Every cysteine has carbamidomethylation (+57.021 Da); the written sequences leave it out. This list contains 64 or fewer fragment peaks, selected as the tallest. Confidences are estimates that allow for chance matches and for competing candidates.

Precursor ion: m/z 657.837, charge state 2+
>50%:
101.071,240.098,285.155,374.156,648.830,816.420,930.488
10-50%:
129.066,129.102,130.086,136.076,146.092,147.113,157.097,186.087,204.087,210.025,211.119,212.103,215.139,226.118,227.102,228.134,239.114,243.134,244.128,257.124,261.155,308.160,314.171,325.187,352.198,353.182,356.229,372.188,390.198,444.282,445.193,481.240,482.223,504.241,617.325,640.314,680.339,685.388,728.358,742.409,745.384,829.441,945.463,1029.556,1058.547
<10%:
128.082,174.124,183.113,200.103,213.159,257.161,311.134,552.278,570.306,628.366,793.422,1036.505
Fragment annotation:
147.113 y1
261.155 y2
390.198 y3
504.241 y4
617.325 y5
745.384 y6
816.420 y7
945.463 y8
1058.547 y9
257.124 b2
129.102 y1-H2O
130.086 y1-NH3
244.128 y2-NH3
372.188 y3-H2O
728.358 y6-NH3
239.114 b2-H2O
240.098 b2-NH3
352.198 b3-H2O
353.182 b3-NH3
481.240 b4-H2O
482.223 b4-NH3
552.278 b5-H2O
680.339 b6-H2O
793.422 b7-H2O
1036.505 b9-H2O
101.071 a1
648.830 precursor-H2O²⁺
200.103 int(AQ)
215.139 int(LE-CO)
228.134 int(LN)
243.134 int(LE)
314.171 int(LEA)
ID: QQLEAQLNENK (confidence 99%)
Theoretical neutral mass: 1313.6575 Da
Explained intensity: 56%
Bonds covered: 9 of 10
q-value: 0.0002
Protein's organism: Porites lobata
Measured neutral mass: 1313.659 Da
Order not fixed by the main ion series: none
Another precursor seems to contribute: VGQVTSGGPSPSLK (2+), giving b2 157.097, b3 285.155, y4 444.282, y6 628.366, y7 685.388, y8 742.409, y9 829.441, y10 930.488, y11 1029.556

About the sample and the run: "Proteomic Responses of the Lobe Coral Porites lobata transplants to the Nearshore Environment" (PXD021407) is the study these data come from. Taxon: Porites lobata. Conditions of this sample: material: coral fragment; extract: host S9 post-mitochondrial protein fraction, tryptic digest. Enzyme used for proteolysis: trypsin. Peptides were fragmented with HCD and the spectra were recorded on Q Exactive.